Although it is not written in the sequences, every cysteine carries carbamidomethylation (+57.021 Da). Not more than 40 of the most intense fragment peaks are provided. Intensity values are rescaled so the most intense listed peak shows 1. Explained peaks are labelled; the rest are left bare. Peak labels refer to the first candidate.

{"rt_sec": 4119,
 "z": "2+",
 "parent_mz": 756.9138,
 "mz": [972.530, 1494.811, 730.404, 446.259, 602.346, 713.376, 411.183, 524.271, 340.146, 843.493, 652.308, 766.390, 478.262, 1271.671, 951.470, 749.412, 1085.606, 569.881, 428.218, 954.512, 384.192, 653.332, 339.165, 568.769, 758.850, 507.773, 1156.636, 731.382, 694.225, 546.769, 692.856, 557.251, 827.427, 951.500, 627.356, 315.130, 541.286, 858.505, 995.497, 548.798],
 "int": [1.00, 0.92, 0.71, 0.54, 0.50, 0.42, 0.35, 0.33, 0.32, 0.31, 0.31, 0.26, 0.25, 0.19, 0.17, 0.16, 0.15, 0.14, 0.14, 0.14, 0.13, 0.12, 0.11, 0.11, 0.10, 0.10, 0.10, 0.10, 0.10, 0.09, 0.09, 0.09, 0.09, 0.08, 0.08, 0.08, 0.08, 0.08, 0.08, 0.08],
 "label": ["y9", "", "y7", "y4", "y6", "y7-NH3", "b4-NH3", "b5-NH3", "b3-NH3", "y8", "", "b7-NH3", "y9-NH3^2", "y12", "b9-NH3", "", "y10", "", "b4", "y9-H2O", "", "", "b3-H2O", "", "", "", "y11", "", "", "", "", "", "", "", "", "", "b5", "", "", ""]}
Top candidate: QLDALELQGVGLEK - firm, 99%
Formula: C66H113N17O23
Calculated mass: 1511.8195 Da
Precursor mass error: -4.3 ppm
Cleavages seen: 8 of 13
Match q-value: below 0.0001
Source protein: MICAL like 2 (MICALL2, F6REL8)
Residues whose order the peaks leave open: Q1-L2, G9-V10, G11-K14

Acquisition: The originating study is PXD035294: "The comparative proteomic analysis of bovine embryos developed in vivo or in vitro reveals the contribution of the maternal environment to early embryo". Species of origin: Bos taurus. Conditions of this sample: material: pool of 4 embryos; time: blastocyst. Enzyme: trypsin. The instrument in this experiment was timsTOF.